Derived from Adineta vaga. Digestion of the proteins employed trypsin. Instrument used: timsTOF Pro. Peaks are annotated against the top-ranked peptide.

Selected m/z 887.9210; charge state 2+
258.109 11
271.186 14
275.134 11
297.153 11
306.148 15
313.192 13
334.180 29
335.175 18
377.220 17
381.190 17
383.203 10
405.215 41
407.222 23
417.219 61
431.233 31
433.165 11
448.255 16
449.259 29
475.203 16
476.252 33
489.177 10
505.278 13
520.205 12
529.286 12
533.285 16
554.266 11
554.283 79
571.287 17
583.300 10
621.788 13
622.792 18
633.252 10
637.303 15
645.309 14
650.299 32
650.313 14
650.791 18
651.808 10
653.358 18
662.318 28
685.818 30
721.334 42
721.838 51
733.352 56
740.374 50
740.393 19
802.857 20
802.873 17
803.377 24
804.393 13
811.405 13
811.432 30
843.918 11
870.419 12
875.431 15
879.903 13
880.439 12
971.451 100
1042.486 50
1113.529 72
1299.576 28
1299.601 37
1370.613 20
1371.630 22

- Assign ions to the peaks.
  417.219: y4, 554.283: y5, 653.358: y6, 740.374: y7, 811.405: y8, 971.451: y9, 1042.486: y10, 1113.529: y11, 621.788: y12^2, 1299.576: y13, 650.299: y13^2, 1370.613: y14, 685.818: y14^2, 721.334: y15^2, 802.873: y16^2, 334.180: b3, 405.215: b4, 476.252: b5, 662.318: b7, 733.352: b8, 804.393: b9, 377.220: a4, 448.255: a5, 258.109: int AGE, 306.148: int YAA, 381.190: int SVHG, 721.838: y15^2 iso1, 803.377: y16^2 iso1

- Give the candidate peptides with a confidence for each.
  GLYAAGEAAC[Carbamidomethyl]ASVHGANR (99%)

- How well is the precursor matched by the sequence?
  The calculated m/z is 887.9181, so the error is +3.3 ppm.

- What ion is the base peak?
  The m/z 971.451 peak is y9, meaning the last 9 residues (CASVHGANR), charge 1+.

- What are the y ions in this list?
  y4, y5, y6, y7, y8, y9, y10, y11, y12, y13, y14, y15 and y16.